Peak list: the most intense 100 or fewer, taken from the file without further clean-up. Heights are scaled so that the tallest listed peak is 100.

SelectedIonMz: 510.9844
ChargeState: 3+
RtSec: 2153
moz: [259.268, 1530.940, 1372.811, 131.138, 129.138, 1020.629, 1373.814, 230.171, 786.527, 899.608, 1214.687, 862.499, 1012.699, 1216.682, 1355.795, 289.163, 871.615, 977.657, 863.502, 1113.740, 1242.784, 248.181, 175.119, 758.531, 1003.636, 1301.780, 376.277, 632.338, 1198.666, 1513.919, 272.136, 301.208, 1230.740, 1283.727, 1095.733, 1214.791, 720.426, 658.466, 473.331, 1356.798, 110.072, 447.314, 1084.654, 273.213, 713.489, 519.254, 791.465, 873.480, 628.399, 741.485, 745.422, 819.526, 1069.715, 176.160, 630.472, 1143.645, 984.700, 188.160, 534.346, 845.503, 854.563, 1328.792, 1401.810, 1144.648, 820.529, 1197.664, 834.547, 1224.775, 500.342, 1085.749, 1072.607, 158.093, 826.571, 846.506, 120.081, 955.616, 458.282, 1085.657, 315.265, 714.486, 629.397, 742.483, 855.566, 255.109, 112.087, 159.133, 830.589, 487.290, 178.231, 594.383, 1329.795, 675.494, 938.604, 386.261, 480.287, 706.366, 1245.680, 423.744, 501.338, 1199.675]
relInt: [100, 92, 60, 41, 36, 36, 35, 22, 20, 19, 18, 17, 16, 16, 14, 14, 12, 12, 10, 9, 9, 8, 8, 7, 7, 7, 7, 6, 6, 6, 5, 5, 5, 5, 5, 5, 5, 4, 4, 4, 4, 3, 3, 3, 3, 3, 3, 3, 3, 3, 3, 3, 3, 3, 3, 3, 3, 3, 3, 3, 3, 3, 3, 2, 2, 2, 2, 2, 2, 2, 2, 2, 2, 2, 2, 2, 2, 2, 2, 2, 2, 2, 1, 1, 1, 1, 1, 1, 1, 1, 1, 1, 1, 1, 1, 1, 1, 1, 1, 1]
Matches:
  (tmt)-AK(tmt)QILTENR, almost certain
Mods: a TMT 6/10/11-plex tag on the N-terminus and a TMT 6/10/11-plex tag on K2; Formula: C61[13C]8H121N17[15N]2O19; Precursor error: +1.2 ppm; Intensity explained: 43%; Bond coverage: 8 of 8; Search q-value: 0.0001; Source protein: ATP-dependent zinc metalloprotease FtsH (ftsH, P37476); Protein's organism: Bacillus subtilis; Order not shown by the fragments: none
Peak assignments: 1530.940 precursor, 131.138 reporter, 129.138 reporter, 230.171 cleaved tag, 786.527 b3, 899.608 b4, 1012.699 b5, 289.163 y2, 871.615 a4, 1113.740 b6, 1242.784 b7, 175.119 y1, 758.531 a3, 632.338 y5, 272.136 y2-17, 301.208 b1, 1230.740 y8, 1095.733 b6-18, 1214.791 a7, 658.466 b2, 273.213 a1, 519.254 y4, 873.480 y7, 745.422 y6, 630.472 a2, 984.700 a5, 1224.775 b7-18, 1085.749 a6, 158.093 y1-17, 112.087 imm R-17

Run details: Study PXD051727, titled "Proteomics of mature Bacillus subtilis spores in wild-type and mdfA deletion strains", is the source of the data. Species of origin: Bacillus subtilis PY79. Sample details: strain: PY79; material: mature spores; extract: high pH reversed-phase peptide fraction; fraction: 6. The peptides result from digestion with trypsin. Measurements were performed with Orbitrap Fusion as the instrument.